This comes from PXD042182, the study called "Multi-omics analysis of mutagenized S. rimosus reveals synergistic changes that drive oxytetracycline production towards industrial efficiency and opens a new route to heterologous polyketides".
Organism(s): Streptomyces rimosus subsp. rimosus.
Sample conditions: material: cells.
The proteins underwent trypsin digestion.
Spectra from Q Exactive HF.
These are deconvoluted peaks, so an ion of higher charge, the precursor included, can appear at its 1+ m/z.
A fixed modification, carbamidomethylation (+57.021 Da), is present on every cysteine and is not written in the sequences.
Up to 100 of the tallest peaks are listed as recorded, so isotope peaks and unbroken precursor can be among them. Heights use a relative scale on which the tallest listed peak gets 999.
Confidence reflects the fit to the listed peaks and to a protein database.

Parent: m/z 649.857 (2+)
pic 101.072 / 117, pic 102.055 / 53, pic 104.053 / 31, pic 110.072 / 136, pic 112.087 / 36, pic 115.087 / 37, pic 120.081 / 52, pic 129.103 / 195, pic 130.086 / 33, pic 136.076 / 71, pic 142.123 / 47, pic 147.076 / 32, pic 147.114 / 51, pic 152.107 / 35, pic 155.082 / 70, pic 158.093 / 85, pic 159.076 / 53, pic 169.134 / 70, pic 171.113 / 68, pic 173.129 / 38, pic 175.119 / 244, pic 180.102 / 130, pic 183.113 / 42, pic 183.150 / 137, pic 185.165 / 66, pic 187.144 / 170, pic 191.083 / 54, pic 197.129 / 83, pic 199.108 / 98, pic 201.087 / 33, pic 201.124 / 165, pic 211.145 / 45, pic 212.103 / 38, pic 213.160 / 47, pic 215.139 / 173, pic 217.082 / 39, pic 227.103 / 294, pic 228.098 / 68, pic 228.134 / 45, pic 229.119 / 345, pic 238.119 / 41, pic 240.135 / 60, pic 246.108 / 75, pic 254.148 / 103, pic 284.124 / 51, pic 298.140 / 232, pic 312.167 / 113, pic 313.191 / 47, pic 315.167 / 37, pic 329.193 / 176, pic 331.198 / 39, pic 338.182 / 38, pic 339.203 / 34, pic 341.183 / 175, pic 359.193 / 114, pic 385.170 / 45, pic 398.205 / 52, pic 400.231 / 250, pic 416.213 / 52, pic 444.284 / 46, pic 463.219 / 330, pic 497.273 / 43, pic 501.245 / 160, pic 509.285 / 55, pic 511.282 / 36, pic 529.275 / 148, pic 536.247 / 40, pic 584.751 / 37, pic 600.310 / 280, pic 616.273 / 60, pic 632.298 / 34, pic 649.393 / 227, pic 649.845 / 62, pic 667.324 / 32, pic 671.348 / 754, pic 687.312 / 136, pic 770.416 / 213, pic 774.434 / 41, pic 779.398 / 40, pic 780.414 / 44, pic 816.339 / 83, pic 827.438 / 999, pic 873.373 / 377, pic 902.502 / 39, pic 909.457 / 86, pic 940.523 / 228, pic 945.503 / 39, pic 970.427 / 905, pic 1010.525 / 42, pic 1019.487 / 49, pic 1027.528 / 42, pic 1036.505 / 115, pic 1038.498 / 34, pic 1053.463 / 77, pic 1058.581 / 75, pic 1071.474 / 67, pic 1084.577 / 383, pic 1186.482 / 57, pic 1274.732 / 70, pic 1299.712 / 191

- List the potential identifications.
  LTGSLGVAAEAPGR
Match probability: 0.99
Not ruled out: -

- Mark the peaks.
  102.06 imm. E, 112.09 imm. R-NH3, 155.08 PG internal, 158.09 y1-NH3, 159.08 TG internal, 171.11 LG internal, 173.13 SL-CO internal, 175.12 y1, 183.11 SL-H2O internal, 187.14 a2, 197.13 b2-H2O, 201.09 AE internal, 201.12 SL internal, 215.14 b2, 228.10 TGS-H2O internal, 228.13 GVA internal, 246.11 TGS internal, 254.15 b3-H2O, 298.14 EAP internal, 312.17 y3-NH3, 315.17 GSLG internal, 329.19 y3, 331.20 a4, 341.18 b4-H2O, 359.19 b4, 400.23 y4, 529.28 y5, 600.31 y6, 671.35 y7, 770.42 y8, 827.44 y9, 940.52 y10, 1010.53 y11-NH3, 1084.58 y12

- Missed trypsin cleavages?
  There are none.

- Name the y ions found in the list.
  y1, y3, y4, y5, y6, y7, y8, y9, y10 and y12.

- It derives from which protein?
  Phosphoserine phosphatase RsbU (rsbU8, A0ABY3YX02), residues 413 to 426.

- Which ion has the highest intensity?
  You are looking at y9 at m/z 827.438, which corresponds to the last 9 residues (GVAAEAPGR), charge 1+.